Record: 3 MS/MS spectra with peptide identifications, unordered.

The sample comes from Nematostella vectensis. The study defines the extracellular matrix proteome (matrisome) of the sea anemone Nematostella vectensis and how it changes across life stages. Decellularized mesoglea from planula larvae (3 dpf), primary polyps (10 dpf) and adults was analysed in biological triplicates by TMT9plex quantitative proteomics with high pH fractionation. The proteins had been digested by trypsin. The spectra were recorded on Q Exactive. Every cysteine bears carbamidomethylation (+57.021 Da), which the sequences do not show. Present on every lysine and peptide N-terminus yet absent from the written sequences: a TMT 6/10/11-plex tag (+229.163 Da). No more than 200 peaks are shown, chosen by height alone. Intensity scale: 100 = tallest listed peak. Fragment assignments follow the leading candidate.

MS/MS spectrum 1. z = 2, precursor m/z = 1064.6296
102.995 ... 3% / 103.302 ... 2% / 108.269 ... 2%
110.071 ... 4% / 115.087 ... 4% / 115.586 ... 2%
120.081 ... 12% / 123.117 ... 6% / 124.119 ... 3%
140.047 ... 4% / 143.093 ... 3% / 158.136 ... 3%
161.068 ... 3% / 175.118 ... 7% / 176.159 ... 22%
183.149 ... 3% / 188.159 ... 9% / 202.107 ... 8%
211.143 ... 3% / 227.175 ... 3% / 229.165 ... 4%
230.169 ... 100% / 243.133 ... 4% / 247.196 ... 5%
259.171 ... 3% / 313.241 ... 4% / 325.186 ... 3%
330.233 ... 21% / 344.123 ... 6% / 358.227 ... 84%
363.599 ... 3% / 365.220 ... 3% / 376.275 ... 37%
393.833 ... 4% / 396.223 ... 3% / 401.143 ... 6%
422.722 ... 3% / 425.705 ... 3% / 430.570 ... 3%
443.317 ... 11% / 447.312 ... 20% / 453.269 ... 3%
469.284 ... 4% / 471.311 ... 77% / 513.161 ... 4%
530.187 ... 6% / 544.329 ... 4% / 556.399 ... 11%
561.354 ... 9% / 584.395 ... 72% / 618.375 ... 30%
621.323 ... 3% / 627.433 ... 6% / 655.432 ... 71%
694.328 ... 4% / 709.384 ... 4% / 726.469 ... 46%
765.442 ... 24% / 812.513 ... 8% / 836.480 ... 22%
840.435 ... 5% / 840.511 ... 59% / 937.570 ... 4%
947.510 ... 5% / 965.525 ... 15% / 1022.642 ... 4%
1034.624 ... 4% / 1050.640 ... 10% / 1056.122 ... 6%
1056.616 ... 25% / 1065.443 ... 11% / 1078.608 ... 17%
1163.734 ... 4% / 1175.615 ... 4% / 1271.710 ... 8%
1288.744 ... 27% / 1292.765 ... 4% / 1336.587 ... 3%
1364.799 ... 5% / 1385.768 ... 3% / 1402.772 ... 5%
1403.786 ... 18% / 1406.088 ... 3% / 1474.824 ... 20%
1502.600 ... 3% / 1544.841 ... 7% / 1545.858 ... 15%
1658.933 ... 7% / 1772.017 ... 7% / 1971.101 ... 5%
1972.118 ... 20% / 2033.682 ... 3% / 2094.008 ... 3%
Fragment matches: 376.275 y1, 447.312 y2, 561.354 y3, 618.375 y4, 765.442 y5, 836.480 y6, 965.525 y7, 1078.608 y8, 1288.744 y10, 1402.772 y11, 358.227 b1, 471.311 b2, 584.395 b3, 655.432 b4, 726.469 b5, 840.511 b6, 937.570 b7, 1050.640 b8, 1163.734 b9, 1292.765 b10, 544.329 y3-NH3, 947.510 y7-H2O, 1271.710 y10-NH3, 1385.768 y11-NH3, 330.233 a1, 443.317 a2, 556.399 a3, 627.433 a4, 812.513 a6, 1056.122 prec-NH3++, 183.149 internal-PI-CO, 211.143 internal-PI, 227.175 internal-LL, 243.133 internal-LE, 325.186 internal-NPI, 396.223 internal-ANPI, 453.269 internal-PILE, 120.081 imm(F), 230.169 intact tag
Putative IDs:
1. QLLAANPILEAFGNAK, 0.99

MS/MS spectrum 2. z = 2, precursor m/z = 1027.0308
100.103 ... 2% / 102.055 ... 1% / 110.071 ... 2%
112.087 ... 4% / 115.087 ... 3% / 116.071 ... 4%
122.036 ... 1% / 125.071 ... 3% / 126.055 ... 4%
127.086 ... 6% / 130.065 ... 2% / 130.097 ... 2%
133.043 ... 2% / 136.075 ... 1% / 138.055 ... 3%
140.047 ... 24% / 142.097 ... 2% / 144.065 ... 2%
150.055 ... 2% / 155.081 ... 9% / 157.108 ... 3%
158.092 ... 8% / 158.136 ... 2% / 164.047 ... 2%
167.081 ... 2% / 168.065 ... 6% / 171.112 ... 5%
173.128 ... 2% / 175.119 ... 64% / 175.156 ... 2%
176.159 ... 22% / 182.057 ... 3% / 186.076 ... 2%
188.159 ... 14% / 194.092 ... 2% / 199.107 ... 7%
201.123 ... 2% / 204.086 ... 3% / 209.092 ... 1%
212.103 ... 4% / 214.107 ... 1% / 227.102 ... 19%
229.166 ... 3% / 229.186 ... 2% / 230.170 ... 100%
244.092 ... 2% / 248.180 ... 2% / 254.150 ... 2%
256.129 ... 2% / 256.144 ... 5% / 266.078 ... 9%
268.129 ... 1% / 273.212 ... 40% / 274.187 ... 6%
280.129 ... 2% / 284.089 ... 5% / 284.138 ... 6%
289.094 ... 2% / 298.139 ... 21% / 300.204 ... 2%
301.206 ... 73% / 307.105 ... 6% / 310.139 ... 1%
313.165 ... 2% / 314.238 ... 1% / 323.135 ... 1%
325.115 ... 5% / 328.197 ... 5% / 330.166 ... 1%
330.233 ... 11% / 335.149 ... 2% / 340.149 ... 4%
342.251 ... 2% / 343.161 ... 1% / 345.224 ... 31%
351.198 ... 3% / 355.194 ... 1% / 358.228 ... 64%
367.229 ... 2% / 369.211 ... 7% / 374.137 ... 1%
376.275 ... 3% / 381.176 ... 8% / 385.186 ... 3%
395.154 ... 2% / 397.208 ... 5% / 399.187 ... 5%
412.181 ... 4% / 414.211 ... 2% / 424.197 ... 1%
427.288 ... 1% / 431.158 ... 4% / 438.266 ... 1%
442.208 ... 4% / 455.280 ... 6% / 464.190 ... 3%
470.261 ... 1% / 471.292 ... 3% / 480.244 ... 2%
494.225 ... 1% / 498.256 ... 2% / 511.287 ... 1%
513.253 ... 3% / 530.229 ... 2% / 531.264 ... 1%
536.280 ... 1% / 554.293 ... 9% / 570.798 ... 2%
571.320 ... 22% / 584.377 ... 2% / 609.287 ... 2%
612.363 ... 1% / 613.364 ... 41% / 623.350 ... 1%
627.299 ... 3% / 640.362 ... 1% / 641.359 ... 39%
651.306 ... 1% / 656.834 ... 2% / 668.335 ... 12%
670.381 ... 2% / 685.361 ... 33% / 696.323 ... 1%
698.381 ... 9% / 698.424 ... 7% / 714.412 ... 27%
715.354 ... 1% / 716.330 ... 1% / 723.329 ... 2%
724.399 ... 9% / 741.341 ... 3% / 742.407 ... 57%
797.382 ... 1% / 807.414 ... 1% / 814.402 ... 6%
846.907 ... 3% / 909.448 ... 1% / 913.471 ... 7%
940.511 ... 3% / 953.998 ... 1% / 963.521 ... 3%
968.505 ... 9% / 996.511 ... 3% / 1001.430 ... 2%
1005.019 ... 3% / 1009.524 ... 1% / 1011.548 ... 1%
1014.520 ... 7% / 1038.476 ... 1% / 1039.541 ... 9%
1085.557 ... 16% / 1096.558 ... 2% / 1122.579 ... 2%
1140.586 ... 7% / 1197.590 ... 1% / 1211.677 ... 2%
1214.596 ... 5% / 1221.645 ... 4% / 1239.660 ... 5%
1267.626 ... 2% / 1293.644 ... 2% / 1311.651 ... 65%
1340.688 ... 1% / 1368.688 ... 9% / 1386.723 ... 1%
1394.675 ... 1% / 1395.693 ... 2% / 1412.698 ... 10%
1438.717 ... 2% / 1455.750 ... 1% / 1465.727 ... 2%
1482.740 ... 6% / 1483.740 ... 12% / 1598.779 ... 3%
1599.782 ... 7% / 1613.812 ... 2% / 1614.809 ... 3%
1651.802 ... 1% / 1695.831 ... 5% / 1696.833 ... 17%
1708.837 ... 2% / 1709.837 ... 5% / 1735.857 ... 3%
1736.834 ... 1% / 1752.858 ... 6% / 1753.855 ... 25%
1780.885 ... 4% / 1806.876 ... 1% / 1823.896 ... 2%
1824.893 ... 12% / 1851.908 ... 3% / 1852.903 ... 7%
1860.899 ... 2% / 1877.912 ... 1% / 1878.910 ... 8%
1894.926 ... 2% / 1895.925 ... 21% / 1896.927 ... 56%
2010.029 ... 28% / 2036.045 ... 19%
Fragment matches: 175.119 y1, 274.187 y2, 345.224 y3, 571.320 y5, 685.361 y6, 814.402 y7, 913.471 y8, 1014.520 y9, 1085.557 y10, 1214.596 y11, 1311.651 y12, 1412.698 y13, 1598.779 y14, 1695.831 y15, 1752.858 y16, 301.206 b1, 358.228 b2, 455.280 b3, 641.359 b4, 742.407 b5, 968.505 b7, 1039.541 b8, 1140.586 b9, 1239.660 b10, 1368.688 b11, 1482.740 b12, 1708.837 b14, 157.108 y1-H2O, 158.092 y1-NH3, 328.197 y3-NH3, 554.293 y5-NH3, 668.335 y6-NH3, 797.382 y7-NH3, 996.511 y9-H2O, 1293.644 y12-H2O, 623.350 b4-H2O, 724.399 b5-H2O, 1122.579 b9-H2O, 1221.645 b10-H2O, 273.212 a1, 330.233 a2, 427.288 a3, 613.364 a4, 714.412 a5, 940.511 a7, 1011.548 a8, 127.086 internal-GP-CO, 155.081 internal-GP, 171.112 internal-AV, 173.128 internal-TV-CO, 199.107 internal-TP, 201.123 internal-TV, 209.092 internal-PE-H2O, 212.103 internal-NP, 227.102 internal-PE, 244.092 internal-EN, 256.144 internal-PW-CO, 280.129 internal-PEA-H2O, 284.138 internal-PW, 298.139 internal-PEA, 330.166 internal-TVE, 343.161 internal-VEN, 385.186 internal-PWT, 397.208 internal-PEAV, 399.187 internal-TPEA, 412.181 internal-NPEA, 442.208 internal-GPWT, 498.256 internal-PEATV, 627.299 internal-PEATVE, 102.055 imm(E), 112.087 imm(R-NH3), 230.170 intact tag
Putative IDs:
1. AGPWTPEATVENPEAVR, 0.99

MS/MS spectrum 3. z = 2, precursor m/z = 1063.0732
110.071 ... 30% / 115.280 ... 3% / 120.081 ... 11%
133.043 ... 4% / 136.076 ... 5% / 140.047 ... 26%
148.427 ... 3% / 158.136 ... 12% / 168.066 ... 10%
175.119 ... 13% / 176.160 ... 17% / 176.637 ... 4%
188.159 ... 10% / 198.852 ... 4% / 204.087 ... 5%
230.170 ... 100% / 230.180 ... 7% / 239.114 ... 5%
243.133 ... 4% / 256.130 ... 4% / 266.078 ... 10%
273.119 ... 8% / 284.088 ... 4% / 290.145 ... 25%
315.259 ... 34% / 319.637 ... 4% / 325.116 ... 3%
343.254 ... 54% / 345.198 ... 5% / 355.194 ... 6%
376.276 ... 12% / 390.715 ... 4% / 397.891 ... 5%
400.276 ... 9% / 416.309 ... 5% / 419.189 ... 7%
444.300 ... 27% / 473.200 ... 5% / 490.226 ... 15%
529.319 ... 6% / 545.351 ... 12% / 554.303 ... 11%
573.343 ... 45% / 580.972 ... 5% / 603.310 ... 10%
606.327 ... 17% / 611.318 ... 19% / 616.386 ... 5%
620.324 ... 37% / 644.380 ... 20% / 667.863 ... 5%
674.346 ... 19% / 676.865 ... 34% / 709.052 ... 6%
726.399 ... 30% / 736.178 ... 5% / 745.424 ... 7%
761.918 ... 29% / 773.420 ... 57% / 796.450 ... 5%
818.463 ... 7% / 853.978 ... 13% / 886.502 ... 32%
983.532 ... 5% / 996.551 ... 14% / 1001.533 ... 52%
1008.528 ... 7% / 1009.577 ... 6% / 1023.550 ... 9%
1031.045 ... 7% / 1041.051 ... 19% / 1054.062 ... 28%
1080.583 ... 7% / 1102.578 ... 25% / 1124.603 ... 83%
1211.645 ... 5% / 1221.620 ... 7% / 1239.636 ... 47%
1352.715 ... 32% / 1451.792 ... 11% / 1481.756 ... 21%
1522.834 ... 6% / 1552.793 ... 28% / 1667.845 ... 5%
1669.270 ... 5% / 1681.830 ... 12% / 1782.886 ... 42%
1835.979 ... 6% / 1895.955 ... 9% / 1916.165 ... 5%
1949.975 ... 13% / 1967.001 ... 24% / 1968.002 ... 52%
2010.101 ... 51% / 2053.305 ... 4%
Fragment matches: 290.145 y2, 419.189 y3, 490.226 y4, 603.310 y5, 674.346 y6, 1023.550 y9, 1124.603 y10, 1481.756 y13, 1552.793 y14, 1681.830 y15, 1782.886 y16, 343.254 b1, 444.300 b2, 573.343 b3, 644.380 b4, 773.420 b5, 886.502 b6, 1001.533 b7, 1102.578 b8, 1239.636 b9, 620.324 b9++, 1352.715 b10, 676.865 b10++, 1451.792 b11, 726.399 b11++, 1522.834 b12, 761.918 b12++, 818.463 b13++, 853.978 b14++, 1835.979 b15, 996.551 b16++, 273.119 y2-NH3, 473.200 y4-NH3, 983.532 b7-H2O, 1221.620 b9-H2O, 611.318 b9-H2O++, 667.863 b10-H2O++, 315.259 a1, 416.309 a2, 545.351 a3, 616.386 a4, 745.424 a5, 1211.645 a9, 1054.062 prec-H2O++, 239.114 internal-TH, 243.133 internal-EI, 110.071 imm(H), 230.170 intact tag
Putative IDs:
1. LTEAEIDTHLVAIAERD, 0.99